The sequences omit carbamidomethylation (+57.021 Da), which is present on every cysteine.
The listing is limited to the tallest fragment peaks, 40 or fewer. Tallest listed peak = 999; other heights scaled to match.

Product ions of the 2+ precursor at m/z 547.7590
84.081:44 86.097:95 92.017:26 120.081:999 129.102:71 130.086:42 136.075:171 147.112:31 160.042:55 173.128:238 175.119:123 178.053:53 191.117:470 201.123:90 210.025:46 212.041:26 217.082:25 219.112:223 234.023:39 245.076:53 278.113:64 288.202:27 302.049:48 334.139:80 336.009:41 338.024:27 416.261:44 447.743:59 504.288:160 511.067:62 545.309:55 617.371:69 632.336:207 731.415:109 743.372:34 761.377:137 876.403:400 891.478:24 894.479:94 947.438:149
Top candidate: FADESEQIR
P(correct): 99%
Elemental formula: C46H71N13O18; Intensity explained: 64%; Precursor neutral mass: 1093.503 Da; Order not shown by the fragments: S5-E6
Ions assigned: imm(L/I) at 86.097, imm(F) at 120.081, y(1) at 175.119, a(2) at 191.117, internal ES at 217.082, b(2) at 219.112, internal DE at 245.076, y(2) at 288.202, b(3) at 334.139, y(3) at 416.261, y(5) at 632.336, y(6)-H2O at 743.372, y(6) at 761.377, y(7) at 876.403, y(8) at 947.438

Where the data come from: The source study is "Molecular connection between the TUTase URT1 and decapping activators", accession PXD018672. In terms of species, the sample is from Arabidopsis thaliana. Cleaved with trypsin.